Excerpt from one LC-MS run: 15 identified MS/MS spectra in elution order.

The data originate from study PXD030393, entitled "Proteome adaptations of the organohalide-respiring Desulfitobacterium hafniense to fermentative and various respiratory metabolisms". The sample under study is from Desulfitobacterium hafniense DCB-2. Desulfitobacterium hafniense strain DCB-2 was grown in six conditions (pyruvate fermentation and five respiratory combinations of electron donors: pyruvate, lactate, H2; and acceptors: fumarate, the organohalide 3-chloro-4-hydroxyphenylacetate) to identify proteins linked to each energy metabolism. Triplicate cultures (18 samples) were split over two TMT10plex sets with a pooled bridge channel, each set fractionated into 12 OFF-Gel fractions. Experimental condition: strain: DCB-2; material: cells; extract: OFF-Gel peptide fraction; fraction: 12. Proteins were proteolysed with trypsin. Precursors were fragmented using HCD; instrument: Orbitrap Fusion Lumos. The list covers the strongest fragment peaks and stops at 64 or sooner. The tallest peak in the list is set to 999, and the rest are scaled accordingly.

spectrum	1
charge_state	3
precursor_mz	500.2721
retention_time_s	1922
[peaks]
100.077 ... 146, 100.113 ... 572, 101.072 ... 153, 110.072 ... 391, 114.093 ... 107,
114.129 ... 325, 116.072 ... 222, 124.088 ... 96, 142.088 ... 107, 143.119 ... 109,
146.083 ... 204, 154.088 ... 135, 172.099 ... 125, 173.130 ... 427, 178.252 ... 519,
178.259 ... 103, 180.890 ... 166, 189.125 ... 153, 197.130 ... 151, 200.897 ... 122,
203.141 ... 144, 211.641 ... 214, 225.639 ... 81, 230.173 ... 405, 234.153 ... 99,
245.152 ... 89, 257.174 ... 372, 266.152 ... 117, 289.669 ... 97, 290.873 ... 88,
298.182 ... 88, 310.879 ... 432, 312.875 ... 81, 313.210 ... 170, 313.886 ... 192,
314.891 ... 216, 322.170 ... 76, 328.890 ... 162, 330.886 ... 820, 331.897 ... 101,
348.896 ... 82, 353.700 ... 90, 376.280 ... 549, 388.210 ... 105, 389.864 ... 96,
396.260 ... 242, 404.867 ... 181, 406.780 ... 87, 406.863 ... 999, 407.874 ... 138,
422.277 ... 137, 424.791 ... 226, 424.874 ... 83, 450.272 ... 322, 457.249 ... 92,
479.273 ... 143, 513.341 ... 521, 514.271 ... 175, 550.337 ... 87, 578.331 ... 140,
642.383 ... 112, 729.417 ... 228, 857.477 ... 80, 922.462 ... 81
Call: [+229.1629]-M[+15.9949]HQQSEHK[+229.1629]
ID confidence: confident
Intensity explained: 26%
From protein: NH(3)-dependent NAD(+) synthetase (nadE, B8FWX5)
Residues: 233-240
Fragment matches:
101.072	Imm-Q
110.072	Imm-H
230.173	tag ion
257.174	y2²⁺
376.280	y1
450.272	b2-CH4SO
513.341	y2
514.271	b2
578.331	b3-CH4SO
642.383	y3
729.417	y4
857.477	y5

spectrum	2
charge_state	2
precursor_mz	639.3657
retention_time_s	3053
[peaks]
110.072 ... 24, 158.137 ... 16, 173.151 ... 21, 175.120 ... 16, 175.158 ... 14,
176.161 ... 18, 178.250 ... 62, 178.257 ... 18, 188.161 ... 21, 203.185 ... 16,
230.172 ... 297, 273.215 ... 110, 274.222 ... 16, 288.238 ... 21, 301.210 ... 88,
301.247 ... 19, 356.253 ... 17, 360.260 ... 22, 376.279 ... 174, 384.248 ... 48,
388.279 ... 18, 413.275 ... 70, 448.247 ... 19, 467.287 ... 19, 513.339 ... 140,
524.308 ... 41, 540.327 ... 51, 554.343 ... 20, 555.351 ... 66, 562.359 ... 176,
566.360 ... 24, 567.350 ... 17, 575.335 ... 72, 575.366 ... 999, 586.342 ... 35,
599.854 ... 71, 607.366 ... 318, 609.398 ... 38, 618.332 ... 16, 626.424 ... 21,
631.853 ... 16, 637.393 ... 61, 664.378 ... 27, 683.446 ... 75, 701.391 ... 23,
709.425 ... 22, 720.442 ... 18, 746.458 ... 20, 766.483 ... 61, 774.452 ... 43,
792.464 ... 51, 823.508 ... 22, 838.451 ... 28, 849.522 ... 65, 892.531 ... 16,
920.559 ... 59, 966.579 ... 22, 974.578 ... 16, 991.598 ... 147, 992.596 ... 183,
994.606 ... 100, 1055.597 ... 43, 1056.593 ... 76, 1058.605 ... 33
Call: [+229.1629]-AM[+15.9949]M[+15.9949]GLHK[+229.1629]
ID confidence: confident
Intensity explained: 33%
From protein: Cobyric acid synthase (cobQ, B8G242)
Residues: 507-513
Fragment matches:
110.072	Imm-H
230.172	tag ion
273.215	a1
301.210	b1
376.279	y1
384.248	b2-CH4SO
448.247	b2
513.339	y2
607.366	p-CH4SO²⁺
609.398	y3-NH3
626.424	y3
683.446	y4
701.391	b5-CH4SO
766.483	y5-CH4SO
838.451	b6-CH4SO

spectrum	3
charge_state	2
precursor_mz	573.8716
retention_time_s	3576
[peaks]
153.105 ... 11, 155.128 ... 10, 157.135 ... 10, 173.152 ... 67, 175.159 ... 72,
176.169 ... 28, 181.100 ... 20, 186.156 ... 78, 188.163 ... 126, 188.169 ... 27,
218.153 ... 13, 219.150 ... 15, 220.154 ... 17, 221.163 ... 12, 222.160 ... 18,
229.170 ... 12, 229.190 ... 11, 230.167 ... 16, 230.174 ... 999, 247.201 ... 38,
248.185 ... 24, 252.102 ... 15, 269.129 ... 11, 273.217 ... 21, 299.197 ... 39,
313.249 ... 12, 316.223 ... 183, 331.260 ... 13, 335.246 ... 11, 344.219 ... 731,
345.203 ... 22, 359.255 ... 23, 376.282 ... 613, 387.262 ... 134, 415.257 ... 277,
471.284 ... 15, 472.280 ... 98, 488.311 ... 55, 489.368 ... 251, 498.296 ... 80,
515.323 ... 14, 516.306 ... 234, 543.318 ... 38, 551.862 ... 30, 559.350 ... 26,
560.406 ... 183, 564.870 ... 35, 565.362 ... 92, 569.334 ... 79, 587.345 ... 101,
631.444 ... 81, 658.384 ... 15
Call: [+229.1629]-NATAAIK[+229.1629]
ID confidence: confident
Intensity explained: 81%
From protein: Flagellin (Dhaf_4189, B8FTV4)
Residues: 294-300
Fragment matches:
230.174	tag ion
316.223	y4²⁺
344.219	b1
359.255	y1-NH3
376.282	y1
387.262	a2
415.257	b2
488.311	a3
489.368	y2
498.296	b3-H2O
516.306	b3
559.350	a4
560.406	y3
564.870	p-H2O²⁺
565.362	p-NH3²⁺
569.334	b4-H2O
587.345	b4
631.444	y4
658.384	b5

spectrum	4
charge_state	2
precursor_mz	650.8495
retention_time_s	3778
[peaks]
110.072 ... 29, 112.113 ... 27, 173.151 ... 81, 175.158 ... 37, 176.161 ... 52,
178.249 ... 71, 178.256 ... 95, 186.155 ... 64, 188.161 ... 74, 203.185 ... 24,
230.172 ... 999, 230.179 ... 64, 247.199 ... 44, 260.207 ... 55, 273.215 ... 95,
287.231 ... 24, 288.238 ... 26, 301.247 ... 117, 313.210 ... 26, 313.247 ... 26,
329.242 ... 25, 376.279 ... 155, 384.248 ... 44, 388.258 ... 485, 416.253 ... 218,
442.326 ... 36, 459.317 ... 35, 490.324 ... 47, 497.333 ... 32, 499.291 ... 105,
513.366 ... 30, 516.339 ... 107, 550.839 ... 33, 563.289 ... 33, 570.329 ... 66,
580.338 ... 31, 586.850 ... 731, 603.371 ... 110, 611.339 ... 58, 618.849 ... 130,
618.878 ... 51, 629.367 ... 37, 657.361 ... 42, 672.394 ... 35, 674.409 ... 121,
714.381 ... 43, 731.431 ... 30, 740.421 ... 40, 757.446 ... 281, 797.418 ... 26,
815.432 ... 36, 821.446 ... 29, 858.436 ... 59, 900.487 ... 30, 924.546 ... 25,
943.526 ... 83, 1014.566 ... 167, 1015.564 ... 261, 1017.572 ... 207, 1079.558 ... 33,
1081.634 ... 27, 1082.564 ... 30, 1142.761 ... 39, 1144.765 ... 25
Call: [+229.1629]-WM[+15.9949]ASGM[+15.9949]K[+229.1629]
ID confidence: probable
Intensity explained: 33%
From protein: Transcription-repair-coupling factor (mfd, B8FZB7)
Residues: 1110-1116
Fragment matches:
230.172	tag ion
376.279	y1
388.258	a1
416.253	b1
563.289	b2
580.338	y3
618.849	p-CH4SO²⁺
714.381	b5-CH4SO

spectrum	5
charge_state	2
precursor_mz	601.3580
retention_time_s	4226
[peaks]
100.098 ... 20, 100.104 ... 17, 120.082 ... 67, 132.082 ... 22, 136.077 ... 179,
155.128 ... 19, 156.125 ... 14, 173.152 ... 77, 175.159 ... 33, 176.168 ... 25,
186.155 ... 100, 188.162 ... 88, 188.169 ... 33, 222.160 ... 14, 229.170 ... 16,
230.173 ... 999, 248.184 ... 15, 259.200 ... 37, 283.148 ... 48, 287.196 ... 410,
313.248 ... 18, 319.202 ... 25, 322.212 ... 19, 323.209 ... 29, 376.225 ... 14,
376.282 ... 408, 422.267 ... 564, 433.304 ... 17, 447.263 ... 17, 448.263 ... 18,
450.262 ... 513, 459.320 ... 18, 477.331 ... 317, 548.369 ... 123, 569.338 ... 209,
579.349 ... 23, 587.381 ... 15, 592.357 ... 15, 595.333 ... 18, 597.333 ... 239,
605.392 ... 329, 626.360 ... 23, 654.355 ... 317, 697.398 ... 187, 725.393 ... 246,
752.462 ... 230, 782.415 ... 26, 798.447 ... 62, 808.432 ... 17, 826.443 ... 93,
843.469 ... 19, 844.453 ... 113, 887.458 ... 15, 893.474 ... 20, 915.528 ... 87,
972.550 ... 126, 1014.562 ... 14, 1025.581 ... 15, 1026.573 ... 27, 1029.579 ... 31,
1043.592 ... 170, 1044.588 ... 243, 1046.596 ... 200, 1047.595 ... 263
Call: [+229.1629]-GYFGATK[+229.1629]
ID confidence: confident
Intensity explained: 74%
From protein: Rhodanese domain protein (Dhaf_1513, B8FP40)
Residues: 174-180
Fragment matches:
120.082	Imm-F
136.077	Imm-Y
230.173	tag ion
259.200	a1
287.196	b1
376.282	y1
422.267	a2
450.262	b2
459.320	y2-H2O
477.331	y2
548.369	y3
569.338	a3
587.381	y4-H2O
592.357	p-H2O²⁺
597.333	b3
605.392	y4
626.360	a4
654.355	b4
697.398	a5
725.393	b5
752.462	y5
798.447	a6
808.432	b6-H2O
826.443	b6
915.528	y6

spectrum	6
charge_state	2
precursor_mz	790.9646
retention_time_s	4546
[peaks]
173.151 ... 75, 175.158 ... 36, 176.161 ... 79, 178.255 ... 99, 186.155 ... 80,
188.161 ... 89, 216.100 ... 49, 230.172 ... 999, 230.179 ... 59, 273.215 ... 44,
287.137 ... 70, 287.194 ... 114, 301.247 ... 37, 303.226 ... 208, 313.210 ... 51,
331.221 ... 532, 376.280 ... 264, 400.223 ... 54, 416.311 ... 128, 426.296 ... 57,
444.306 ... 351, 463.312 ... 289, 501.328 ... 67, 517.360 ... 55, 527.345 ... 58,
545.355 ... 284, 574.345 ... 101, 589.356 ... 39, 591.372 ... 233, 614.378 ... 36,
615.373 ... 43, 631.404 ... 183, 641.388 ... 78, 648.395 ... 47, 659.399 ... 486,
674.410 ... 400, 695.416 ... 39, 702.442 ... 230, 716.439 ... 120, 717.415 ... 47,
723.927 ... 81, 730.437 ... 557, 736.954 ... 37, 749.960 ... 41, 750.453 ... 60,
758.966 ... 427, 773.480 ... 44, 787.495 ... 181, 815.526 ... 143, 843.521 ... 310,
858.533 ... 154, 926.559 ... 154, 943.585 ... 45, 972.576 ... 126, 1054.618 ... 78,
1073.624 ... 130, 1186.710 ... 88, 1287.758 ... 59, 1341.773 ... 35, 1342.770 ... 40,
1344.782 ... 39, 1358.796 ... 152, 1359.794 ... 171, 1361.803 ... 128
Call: [+229.1629]-TLTNALM[+15.9949]QSK[+229.1629]
ID confidence: confident
Intensity explained: 78%
From protein: DNA-directed DNA polymerase (Dhaf_0050, B8FY14)
Residues: 27-36
Fragment matches:
216.100	internal TN
230.172	tag ion
287.137	internal TNA
303.226	a1
331.221	b1
376.280	y1
400.223	internal LTNA
416.311	a2
426.296	b2-H2O
444.306	b2
463.312	y2
517.360	a3
527.345	b3-H2O
545.355	b3
574.345	y3-NH3
591.372	y3
631.404	a4
641.388	b4-H2O
659.399	b4
674.410	y4-CH4SO
702.442	a5
730.437	b5
758.966	p-CH4SO²⁺
787.495	y5-CH4SO
815.526	a6
843.521	b6
858.533	y6-CH4SO
926.559	b7-CH4SO
972.576	y7-CH4SO
1054.618	b8-CH4SO
1073.624	y8-CH4SO
1186.710	y9-CH4SO

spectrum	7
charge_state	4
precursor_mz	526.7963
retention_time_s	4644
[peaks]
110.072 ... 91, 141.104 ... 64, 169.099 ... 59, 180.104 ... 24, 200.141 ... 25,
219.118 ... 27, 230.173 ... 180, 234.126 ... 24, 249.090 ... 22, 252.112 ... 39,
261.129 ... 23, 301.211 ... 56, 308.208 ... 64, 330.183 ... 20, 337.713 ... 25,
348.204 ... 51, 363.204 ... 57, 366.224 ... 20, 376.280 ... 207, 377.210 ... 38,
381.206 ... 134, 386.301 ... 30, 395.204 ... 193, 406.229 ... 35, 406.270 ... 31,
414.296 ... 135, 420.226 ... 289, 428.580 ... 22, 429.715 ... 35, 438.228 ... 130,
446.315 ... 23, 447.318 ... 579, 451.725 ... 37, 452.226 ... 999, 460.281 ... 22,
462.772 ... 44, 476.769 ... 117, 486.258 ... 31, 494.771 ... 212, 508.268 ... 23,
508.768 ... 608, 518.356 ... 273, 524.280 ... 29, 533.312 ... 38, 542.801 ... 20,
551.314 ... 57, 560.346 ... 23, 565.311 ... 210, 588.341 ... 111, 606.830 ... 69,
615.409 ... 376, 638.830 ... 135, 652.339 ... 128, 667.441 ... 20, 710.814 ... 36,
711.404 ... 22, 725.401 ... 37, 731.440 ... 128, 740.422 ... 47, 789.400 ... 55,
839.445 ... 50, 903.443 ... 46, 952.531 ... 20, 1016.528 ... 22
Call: [+229.1629]-M[+15.9949]FQHNIIM[+15.9949]VNPAAK[+229.1629]
ID confidence: confident
Intensity explained: 69%
From protein: Electron transfer flavoprotein small subunit (Dhaf_2776, B8FX81)
Residues: 260-273
Fragment matches:
110.072	Imm-H
141.104	internal PA-CO
169.099	internal PA
230.173	tag ion
252.112	internal HN
261.129	internal IM[+15.9949]
308.208	y4²⁺
376.280	y1
377.210	b1
395.204	b4²⁺
447.318	y2
452.226	b5²⁺
460.281	b2-CH4SO
508.768	b6²⁺
518.356	y3
524.280	b2
565.311	b7²⁺
588.341	b3-CH4SO
615.409	y4
638.830	b8²⁺
652.339	b3
725.401	b4-CH4SO
789.400	b4
839.445	b5-CH4SO
903.443	b5
952.531	b6-CH4SO
1016.528	b6

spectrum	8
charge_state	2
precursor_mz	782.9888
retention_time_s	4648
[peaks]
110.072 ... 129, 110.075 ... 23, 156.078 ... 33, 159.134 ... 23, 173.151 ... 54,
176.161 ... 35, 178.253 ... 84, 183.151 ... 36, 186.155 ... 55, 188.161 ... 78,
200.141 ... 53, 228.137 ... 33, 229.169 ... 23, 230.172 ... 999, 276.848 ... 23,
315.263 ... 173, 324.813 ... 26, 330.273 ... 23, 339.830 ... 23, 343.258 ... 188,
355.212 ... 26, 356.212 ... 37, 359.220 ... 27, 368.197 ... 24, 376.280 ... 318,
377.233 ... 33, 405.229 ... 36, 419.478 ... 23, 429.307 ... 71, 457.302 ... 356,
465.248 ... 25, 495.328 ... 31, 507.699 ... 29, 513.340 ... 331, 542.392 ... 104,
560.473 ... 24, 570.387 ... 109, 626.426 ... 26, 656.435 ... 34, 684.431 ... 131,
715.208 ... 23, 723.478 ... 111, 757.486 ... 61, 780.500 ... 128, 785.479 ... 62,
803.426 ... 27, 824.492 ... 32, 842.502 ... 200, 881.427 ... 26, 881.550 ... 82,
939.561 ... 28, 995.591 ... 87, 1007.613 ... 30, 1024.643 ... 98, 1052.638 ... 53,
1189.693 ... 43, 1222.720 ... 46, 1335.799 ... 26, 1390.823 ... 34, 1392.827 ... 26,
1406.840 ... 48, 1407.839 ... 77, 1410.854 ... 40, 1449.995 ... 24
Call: [+229.1629]-LNINTGPIHK[+229.1629]
ID confidence: confident
Intensity explained: 78%
From protein: DUF1232 domain-containing protein (Dhaf_0867, B8FX44)
Residues: 46-55
Fragment matches:
110.072	Imm-H
200.141	internal NI-CO
228.137	internal NI
230.172	tag ion
315.263	a1
343.258	b1
376.280	y1
405.229	internal GPIH
429.307	a2
457.302	b2
495.328	y2-H2O
513.340	y2
542.392	a3
570.387	b3
626.426	y3
656.435	a4
684.431	b4
723.478	y4
757.486	a5
780.500	y5
785.479	b5
824.492	b6-H2O
842.502	b6
881.550	y6
939.561	b7
995.591	y7
1024.643	a8
1052.638	b8
1189.693	b9
1222.720	y9

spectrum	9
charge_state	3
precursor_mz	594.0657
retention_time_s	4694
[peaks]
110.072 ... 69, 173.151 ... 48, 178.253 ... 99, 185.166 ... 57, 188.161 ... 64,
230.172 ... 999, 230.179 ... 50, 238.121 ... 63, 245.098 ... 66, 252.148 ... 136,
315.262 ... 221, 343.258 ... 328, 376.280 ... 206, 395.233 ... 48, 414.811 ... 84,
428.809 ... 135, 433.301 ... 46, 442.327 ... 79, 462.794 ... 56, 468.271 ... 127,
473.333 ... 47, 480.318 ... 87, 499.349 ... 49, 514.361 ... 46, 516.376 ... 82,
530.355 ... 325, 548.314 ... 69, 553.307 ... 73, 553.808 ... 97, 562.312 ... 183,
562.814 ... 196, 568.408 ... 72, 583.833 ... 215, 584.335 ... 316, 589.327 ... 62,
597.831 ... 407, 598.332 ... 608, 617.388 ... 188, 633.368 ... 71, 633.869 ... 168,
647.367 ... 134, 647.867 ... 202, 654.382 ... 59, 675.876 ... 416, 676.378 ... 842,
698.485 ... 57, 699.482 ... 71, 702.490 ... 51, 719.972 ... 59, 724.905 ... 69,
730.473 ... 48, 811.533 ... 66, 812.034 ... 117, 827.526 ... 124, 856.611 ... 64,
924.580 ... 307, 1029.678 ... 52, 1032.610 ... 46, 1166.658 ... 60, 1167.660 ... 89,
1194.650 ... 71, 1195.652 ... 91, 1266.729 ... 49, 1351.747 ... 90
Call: [+229.1629]-IVGK[+229.1629]PPLSPGK[+229.1629]
ID confidence: confident
Intensity explained: 34%
From protein: YdjG (Dhaf_3076, B8G038)
Residues: 315-325
Fragment matches:
230.172	tag ion
315.262	a1
343.258	b1
376.280	y1
395.233	internal PPLS
428.809	b4²⁺
433.301	y2
442.327	b2
462.794	y7²⁺
499.349	b3
514.361	internal VGK[+229.1629]
530.355	y3
617.388	y4
730.473	y5
827.526	y6
856.611	b4
924.580	y7

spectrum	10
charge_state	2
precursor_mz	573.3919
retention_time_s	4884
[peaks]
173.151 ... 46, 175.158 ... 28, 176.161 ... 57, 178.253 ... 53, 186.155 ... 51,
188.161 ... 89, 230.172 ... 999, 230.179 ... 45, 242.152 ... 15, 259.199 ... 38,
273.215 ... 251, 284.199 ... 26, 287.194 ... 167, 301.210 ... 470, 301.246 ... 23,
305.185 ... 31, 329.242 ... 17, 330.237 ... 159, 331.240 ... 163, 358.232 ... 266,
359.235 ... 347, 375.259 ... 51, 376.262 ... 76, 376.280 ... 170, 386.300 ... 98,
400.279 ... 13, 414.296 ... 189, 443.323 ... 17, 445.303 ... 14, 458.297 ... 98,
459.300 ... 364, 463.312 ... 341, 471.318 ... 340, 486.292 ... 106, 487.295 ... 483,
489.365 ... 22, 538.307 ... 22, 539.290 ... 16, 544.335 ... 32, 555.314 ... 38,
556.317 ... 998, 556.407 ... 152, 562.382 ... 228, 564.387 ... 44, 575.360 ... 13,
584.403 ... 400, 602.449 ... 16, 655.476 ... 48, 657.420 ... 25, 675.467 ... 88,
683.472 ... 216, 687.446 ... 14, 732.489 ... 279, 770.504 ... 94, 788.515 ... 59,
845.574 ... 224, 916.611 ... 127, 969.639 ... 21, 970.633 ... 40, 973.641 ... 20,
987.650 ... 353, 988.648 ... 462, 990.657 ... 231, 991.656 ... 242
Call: [+229.1629]-ALGLVSK[+229.1629]
ID confidence: confident
Intensity explained: 48%
From protein: AAA ATPase central domain protein (Dhaf_3309, B8G2H7)
Residues: 420-426
Fragment matches:
230.172	tag ion
273.215	a1
284.199	internal LGL
301.210	b1
358.232	y5-NH3²⁺
376.280	y1
386.300	a2
414.296	b2
443.323	a3
445.303	y2-H2O
463.312	y2
471.318	b3
556.407	a4
562.382	y3
564.387	p-H2O²⁺
584.403	b4
655.476	a5
675.467	y4
683.472	b5
732.489	y5
770.504	b6
845.574	y6

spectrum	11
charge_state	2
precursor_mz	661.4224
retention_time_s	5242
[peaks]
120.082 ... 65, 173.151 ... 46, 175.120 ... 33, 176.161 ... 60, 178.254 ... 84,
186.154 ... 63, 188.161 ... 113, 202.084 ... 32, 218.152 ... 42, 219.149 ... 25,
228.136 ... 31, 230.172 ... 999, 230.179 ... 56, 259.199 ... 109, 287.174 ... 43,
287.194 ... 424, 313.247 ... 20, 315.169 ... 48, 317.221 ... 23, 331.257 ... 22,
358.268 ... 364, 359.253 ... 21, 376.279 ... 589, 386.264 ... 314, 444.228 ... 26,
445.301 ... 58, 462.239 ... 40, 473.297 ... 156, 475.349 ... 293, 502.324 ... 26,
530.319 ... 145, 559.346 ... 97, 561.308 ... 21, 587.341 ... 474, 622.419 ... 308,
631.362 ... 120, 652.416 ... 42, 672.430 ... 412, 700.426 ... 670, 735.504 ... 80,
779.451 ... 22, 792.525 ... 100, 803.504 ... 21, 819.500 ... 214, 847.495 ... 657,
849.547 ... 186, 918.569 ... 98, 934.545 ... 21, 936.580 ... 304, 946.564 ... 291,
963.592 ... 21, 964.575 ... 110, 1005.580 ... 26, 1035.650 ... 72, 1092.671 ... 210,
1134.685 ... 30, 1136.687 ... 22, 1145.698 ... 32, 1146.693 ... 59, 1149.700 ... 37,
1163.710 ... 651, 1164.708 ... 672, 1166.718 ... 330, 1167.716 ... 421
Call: [+229.1629]-GVSGGLFVK[+229.1629]
ID confidence: confident
Intensity explained: 69%
From protein: Zinc finger CDGSH-type domain protein (Dhaf_0591, B8FV11)
Residues: 174-182
Fragment matches:
120.082	Imm-F
202.084	internal SGG
228.136	internal GGL
230.172	tag ion
259.199	a1
287.194	b1
315.169	internal SGGL
358.268	a2
359.253	y1-NH3
376.279	y1
386.264	b2
445.301	a3
473.297	b3
475.349	y2
502.324	a4
530.319	b4
559.346	a5
587.341	b5
622.419	y3
652.416	p-H2O²⁺
672.430	a6
700.426	b6
735.504	y4
792.525	y5
819.500	a7
847.495	b7
849.547	y6
918.569	y7-H2O
936.580	y7
946.564	b8
1035.650	y8

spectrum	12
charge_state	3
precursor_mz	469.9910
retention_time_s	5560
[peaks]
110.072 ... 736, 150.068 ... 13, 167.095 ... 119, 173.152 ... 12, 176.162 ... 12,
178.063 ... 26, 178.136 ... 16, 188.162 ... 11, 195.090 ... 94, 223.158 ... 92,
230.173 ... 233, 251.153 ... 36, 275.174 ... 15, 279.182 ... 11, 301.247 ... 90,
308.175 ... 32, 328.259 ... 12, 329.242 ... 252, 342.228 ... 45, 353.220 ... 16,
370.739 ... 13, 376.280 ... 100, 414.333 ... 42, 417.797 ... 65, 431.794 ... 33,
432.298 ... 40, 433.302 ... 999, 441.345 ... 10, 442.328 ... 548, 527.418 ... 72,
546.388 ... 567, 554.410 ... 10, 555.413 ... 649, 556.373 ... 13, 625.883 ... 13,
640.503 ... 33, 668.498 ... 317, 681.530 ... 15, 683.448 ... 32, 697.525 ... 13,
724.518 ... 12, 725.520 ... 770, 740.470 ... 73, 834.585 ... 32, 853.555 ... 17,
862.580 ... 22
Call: [+229.1629]-VLLLGHIGK[+229.1629]
ID confidence: confident
Intensity explained: 95%
From protein: Cobalt-precorrin-5B C(1)-methyltransferase (cbiD, Q24Q31)
Residues: 258-266
Fragment matches:
110.072	Imm-H
167.095	internal GH-CO
195.090	internal GH
223.158	internal HI-CO
230.173	tag ion
251.153	internal HI
301.247	a1
308.175	internal LGH
329.242	b1
342.228	y4²⁺
370.739	y5²⁺
376.280	y1
414.333	a2
431.794	b6²⁺
433.302	y2
442.328	b2
527.418	a3
546.388	y3
555.413	b3
640.503	a4
668.498	b4
683.448	y4
697.525	a5
725.520	b5
740.470	y5
834.585	a6
853.555	y6
862.580	b6

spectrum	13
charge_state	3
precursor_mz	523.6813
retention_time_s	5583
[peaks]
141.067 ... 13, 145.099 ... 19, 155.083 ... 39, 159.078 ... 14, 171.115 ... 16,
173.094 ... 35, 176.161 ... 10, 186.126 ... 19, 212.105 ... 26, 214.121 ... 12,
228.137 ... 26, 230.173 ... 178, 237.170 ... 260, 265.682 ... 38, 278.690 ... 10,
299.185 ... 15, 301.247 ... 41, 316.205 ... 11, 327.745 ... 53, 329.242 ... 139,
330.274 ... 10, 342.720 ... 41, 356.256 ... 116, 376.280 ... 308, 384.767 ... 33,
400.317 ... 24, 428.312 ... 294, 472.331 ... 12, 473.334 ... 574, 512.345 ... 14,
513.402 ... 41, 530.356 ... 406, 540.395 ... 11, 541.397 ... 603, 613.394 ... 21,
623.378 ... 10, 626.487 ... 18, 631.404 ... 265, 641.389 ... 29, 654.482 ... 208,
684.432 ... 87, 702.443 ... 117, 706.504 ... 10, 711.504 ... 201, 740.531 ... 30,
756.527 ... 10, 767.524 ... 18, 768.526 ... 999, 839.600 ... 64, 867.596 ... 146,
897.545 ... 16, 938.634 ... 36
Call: [+229.1629]-VVIIGGVATGPK[+229.1629]
ID confidence: confident
Intensity explained: 93%
From protein: FAD-dependent pyridine nucleotide-disulphide oxidoreductase (Dhaf_0250, B8G0P9)
Residues: 3-14
Fragment matches:
141.067	internal TG-H2O
145.099	internal AT-CO
155.083	internal GP
159.078	internal TG
171.115	internal IG
173.094	internal AT
214.121	internal GGV
228.137	internal IGG
230.173	tag ion
237.170	y2²⁺
265.682	y3²⁺
301.247	a1
316.205	y4²⁺
329.242	b1
342.720	y5-H2O²⁺
376.280	y1
400.317	a2
428.312	b2
473.334	y2
512.345	y3-H2O
513.402	a3
530.356	y3
541.397	b3
613.394	y4-H2O
626.487	a4
631.404	y4
654.482	b4
684.432	y5-H2O
702.443	y5
711.504	b5
740.531	a6
768.526	b6
839.600	a7
867.596	b7
897.545	y8-H2O
938.634	b8

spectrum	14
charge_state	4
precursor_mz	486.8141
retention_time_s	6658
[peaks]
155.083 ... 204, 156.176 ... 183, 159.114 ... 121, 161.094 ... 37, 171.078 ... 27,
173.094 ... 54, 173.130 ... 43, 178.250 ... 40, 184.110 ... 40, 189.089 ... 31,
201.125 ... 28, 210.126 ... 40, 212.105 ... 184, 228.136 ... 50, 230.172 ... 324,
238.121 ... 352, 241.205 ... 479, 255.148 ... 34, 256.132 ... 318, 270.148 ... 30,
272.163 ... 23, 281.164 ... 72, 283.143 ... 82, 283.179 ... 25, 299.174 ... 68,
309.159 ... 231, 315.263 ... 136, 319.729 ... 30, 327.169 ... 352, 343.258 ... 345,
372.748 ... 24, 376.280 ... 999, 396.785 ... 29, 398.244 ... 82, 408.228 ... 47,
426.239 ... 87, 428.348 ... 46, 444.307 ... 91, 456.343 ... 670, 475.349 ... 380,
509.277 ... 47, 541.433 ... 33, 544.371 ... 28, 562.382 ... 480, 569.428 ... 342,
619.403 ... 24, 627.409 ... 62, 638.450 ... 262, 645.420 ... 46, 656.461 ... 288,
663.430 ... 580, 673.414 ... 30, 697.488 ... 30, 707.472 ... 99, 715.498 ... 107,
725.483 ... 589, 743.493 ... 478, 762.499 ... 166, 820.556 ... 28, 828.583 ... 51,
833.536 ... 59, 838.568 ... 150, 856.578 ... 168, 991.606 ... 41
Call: [+229.1629]-ILLSSLPGTAVTSVK[+229.1629]
ID confidence: confident
Intensity explained: 79%
From protein: DNA-directed RNA polymerase subunit alpha (rpoA, B8G1Z4)
Residues: 43-57
Fragment matches:
155.083	internal PG
161.094	internal TS-CO
171.078	internal TS-H2O
173.094	internal TA
173.130	internal LS-CO
189.089	internal TS
201.125	internal LS
230.172	tag ion
238.121	internal PGT-H2O
256.132	internal PGT
272.163	internal TAV
315.263	a1
327.169	internal PGTA
343.258	b1
372.748	y5-H2O²⁺
376.280	y1
426.239	internal PGTAV
428.348	a2
456.343	b2
475.349	y2
541.433	a3
544.371	y3-H2O
562.382	y3
569.428	b3
638.450	b4-H2O
645.420	y4-H2O
656.461	b4
663.430	y4
715.498	a5
725.483	b5-H2O
743.493	b5
762.499	y5
828.583	a6
833.536	y6
838.568	b6-H2O
856.578	b6
991.606	y8

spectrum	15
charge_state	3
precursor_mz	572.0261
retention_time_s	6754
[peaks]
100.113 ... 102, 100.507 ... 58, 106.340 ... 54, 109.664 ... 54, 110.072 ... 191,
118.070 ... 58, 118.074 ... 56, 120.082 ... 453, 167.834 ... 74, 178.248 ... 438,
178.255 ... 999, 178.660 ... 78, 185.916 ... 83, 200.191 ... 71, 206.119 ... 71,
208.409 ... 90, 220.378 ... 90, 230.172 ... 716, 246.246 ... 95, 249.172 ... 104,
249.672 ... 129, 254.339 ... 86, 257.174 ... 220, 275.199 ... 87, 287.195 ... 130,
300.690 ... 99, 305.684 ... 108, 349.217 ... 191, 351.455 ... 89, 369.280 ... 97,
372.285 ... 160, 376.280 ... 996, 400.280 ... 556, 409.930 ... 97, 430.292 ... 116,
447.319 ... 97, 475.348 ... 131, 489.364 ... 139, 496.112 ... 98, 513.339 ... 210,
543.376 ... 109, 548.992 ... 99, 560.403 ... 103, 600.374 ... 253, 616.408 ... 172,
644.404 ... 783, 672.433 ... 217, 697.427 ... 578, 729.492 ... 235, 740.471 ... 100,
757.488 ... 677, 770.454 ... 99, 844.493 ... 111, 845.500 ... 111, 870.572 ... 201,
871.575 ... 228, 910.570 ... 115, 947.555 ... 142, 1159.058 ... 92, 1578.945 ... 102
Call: [+229.1629]-GLPFLLFPSHK[+229.1629]
ID confidence: confident
Intensity explained: 57%
From protein: Branched-chain amino acid transport (Dhaf_3540, B8FQ97)
Residues: 24-34
Fragment matches:
110.072	Imm-H
120.082	Imm-F
230.172	tag ion
257.174	y2²⁺
287.195	b1
300.690	y3²⁺
349.217	y4²⁺
372.285	a2
376.280	y1
400.280	b2
513.339	y2
600.374	y3
616.408	a4
644.404	b4
697.427	y4
729.492	a5
757.488	b5
844.493	y5
845.500	y5 isotope
870.572	b6